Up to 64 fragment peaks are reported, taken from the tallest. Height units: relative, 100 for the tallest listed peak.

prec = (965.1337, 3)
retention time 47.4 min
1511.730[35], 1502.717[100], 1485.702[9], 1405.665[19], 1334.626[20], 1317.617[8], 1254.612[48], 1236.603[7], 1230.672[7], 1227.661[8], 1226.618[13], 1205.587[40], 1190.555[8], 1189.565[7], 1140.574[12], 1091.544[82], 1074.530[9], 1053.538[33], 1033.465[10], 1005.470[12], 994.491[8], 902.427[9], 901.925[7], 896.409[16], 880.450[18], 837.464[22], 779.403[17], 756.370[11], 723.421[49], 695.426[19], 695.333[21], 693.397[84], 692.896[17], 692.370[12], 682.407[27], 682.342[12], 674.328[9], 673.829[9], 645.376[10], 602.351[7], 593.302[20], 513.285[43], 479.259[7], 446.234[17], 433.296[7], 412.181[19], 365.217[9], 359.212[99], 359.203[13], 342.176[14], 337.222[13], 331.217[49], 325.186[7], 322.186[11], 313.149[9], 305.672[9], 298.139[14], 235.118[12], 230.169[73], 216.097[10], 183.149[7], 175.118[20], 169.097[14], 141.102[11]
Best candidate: [+229.1629]-EPGPINTDSNHPAENPNTSVFSPSR
Probability correct: 99%
Modified residues: a TMT 6/10/11-plex tag on the N-terminus
Error: -1.7 ppm
Backbone bonds with an ion: 20 of 24
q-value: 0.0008
Measured neutral mass: 2892.379 Da
Residues whose order the peaks leave open: P2-G3, P4-I5, T7-D8, P23-S24
Ion assignments: y1 at 175.12, y3 at 359.20, y4 at 446.23, y5 at 593.30, y6 at 692.37, y7 at 779.40, y8 at 880.45, y9 at 994.49, y10 at 1091.54, y11 at 1205.59, y12 at 1334.63, y13 at 1405.67, y14 at 1502.72, b1 at 359.21, b3 at 513.29, b5 at 723.42, b6 at 837.46, b8 at 1053.54, b9 at 1140.57, b10 at 1254.61, b15(2+) at 901.93, y3-NH3 at 342.18, y14-NH3 at 1485.70, b10-H2O at 1236.60, a1 at 331.22, a5 at 695.43, a10 at 1226.62, internal PA-CO at 141.10, internal PA at 169.10, internal NT at 216.10, internal HP at 235.12, internal PAE at 298.14, internal PNT at 313.15, internal PIN at 325.19, internal PGPI at 365.22, internal PAEN at 412.18, internal PGPIN at 479.26, whole tag at 230.17, b15(2+) iso1 at 902.43

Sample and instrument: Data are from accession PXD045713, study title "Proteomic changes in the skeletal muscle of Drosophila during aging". Sample source (organism): Drosophila melanogaster. Peptides were generated by digestion with trypsin. Fragmentation by HCD; spectra measured on Orbitrap Fusion.